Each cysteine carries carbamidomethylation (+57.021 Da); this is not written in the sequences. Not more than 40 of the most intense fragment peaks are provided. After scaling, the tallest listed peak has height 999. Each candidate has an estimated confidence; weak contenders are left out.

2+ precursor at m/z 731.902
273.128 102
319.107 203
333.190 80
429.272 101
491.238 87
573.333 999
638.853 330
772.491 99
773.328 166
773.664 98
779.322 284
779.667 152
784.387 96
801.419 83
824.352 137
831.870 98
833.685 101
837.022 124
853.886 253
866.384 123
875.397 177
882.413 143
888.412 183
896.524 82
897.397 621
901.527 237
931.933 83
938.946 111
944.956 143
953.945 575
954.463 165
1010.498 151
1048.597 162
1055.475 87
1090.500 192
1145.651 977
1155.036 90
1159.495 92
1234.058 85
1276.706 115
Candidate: SVMPFENSLLVVK - very likely
Monoisotopic mass: 1461.7901 Da | Intensity explained: 36% | Bonds covered: 5 of 12 | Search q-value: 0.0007 | Species: Myxococcus xanthus | Neutral mass: 1461.789 Da | Residues whose order the peaks leave open: S1-V2, N7-K13
Marked peaks:
  573.333 y10++
  638.853 y11++
  772.491 y7
  901.527 y8
  1048.597 y9
  1145.651 y10
  1276.706 y11

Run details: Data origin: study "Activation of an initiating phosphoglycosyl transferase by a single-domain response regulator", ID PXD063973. Source species: Myxococcus xanthus DK 1622. Enzyme: trypsin. The spectra come from Orbitrap Exploris 480, and fragmentation was by HCD.